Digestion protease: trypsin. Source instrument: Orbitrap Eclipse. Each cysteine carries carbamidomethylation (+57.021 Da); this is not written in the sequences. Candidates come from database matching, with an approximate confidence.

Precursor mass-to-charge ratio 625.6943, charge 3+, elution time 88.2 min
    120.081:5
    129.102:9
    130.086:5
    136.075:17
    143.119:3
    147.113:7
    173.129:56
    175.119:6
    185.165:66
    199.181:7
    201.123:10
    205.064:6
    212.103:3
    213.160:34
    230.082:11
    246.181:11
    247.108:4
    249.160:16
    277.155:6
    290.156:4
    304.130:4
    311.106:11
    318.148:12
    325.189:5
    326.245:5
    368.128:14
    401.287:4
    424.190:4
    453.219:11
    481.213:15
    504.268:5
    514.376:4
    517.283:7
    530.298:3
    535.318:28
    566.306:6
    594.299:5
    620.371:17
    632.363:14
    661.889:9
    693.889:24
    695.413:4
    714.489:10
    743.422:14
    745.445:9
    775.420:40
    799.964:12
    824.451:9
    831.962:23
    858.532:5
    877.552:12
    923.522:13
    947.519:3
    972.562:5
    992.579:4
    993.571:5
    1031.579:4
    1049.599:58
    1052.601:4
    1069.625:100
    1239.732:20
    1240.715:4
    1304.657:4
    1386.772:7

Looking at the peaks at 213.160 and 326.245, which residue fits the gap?
The gap is 113.085, which matches leucine or isoleucine (L/I), residue mass 113.084.

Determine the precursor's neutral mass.
(m/z − 1.00728) × 3 = 1874.061 Da.

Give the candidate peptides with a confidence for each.
VIIYM[+15.9949]GLPNLLKEEVK (0.99)

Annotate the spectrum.
ion	m/z
y1-H2O	129.102
y1-NH3	130.086
Y immonium	136.075
y1	147.113
a2	185.165
int. M[+15.9949]G	205.064
int. PN	212.103
b2	213.160
y2	246.181
int. IY-CO	249.160
int. IY	277.155
int. YM[+15.9949]	311.106
int. M[+15.9949]GL	318.148
int. LPN	325.189
b3	326.245
int. YM[+15.9949]G	368.128
int. IYM[+15.9949]	424.190
int. IYM[+15.9949]G	481.213
y4	504.268
y13^3+	517.283
y9^2+	535.318
y11^2+	620.371
y5	632.363
y12-CH4SO^2+	661.889
y12^2+	693.889
int. PNLLKE	695.413
y13-CH4SO^2+	743.422
y6	745.445
y13^2+	775.420
y14-CH4SO^2+	799.964
y14^2+	831.962
y7	858.532
y9-NH3	1052.601
y9	1069.625
y11	1239.732
y12	1386.772